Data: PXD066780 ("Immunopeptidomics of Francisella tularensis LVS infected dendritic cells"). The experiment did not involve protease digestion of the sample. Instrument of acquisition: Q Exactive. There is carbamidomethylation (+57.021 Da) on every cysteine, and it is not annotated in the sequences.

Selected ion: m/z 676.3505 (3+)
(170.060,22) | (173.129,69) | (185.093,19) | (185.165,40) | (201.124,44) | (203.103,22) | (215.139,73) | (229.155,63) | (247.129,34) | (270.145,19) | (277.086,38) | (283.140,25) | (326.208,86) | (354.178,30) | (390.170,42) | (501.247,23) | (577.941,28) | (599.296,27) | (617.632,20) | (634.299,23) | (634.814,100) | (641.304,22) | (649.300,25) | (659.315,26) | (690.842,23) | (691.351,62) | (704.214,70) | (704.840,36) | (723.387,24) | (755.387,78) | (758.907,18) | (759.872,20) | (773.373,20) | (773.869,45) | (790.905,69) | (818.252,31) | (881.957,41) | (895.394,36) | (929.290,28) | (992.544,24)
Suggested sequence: M(+15.99)EIQPFHRAAAIQAISLD - 90%
Chemical formula: C89H143N25O27S | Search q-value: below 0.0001 | Organism: Mus musculus
Matched peaks: {"247.13": "y2 +LD", "277.09": "b2 +M(+15.99)E", "390.17": "b3 +I", "599.30": "b10++", "634.81": "b11++ +A", "691.35": "b12++ +I", "755.39": "b13++ +Q", "790.91": "b14++ +A", "881.96": "b16-H2O++"}